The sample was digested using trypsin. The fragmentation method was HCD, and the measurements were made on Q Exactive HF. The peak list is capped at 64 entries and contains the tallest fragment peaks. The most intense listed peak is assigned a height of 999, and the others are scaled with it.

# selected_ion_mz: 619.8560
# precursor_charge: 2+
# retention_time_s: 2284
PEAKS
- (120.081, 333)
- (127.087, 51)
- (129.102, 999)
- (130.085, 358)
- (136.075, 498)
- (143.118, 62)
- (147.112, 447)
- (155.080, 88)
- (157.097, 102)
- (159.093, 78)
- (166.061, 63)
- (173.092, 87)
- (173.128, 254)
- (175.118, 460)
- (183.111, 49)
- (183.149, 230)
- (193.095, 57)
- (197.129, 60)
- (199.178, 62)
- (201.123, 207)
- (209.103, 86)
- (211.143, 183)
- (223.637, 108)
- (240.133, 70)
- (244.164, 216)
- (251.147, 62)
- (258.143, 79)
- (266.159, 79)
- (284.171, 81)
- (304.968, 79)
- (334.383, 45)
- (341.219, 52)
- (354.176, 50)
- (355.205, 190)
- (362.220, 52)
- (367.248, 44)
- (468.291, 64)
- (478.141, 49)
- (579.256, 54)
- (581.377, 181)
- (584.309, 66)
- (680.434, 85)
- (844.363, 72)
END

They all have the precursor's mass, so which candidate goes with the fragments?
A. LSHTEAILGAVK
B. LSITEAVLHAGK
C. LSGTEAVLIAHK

C, i.e. LSGTEAVLIAHK.

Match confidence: 99%
Matched peaks: y1-18 = 129.102, y1-17 = 130.085, y1 = 147.112, a2 = 173.128, b2-18 = 183.111, b2 = 201.123, b3-18 = 240.133, b3 = 258.143, y2-18 = 266.159, y2 = 284.171, y3 = 355.205, y4 = 468.291, y5 = 581.377, y6 = 680.434